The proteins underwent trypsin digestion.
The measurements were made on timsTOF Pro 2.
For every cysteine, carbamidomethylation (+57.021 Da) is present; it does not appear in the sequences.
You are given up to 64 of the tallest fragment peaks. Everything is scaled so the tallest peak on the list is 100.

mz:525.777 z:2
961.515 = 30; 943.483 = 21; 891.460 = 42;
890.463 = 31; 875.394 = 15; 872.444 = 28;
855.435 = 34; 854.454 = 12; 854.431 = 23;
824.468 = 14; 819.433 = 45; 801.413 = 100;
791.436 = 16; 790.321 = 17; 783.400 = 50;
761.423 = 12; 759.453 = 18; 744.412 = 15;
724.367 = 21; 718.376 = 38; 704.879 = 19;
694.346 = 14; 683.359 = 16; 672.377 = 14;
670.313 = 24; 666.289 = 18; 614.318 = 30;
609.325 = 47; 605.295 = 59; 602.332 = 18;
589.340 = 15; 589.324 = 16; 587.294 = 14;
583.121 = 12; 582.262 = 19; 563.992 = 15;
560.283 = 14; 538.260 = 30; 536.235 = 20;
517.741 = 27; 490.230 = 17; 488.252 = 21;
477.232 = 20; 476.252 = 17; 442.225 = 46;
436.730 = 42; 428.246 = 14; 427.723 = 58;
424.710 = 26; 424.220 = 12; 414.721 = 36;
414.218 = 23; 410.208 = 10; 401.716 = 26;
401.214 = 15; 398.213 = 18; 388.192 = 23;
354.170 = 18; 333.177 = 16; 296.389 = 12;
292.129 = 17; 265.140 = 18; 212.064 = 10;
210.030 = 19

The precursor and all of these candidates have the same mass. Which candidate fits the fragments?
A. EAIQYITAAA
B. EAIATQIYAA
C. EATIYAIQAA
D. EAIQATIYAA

It is A, EAIQYITAAA. b and y ion matches: 8 for A, 3 for B, 2 for C and 5 for D.

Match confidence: 99%
Ion assignments: y4 333.18; b4-H2O 424.22; y5-H2O 428.25; b4 442.23; int. AIQY 476.25; b5 605.30; y6 609.33; b6 718.38; a7 791.44; b7-H2O 801.41; b7 819.43; b8-H2O 872.44; b8 890.46; b9-H2O 943.48; b9 961.52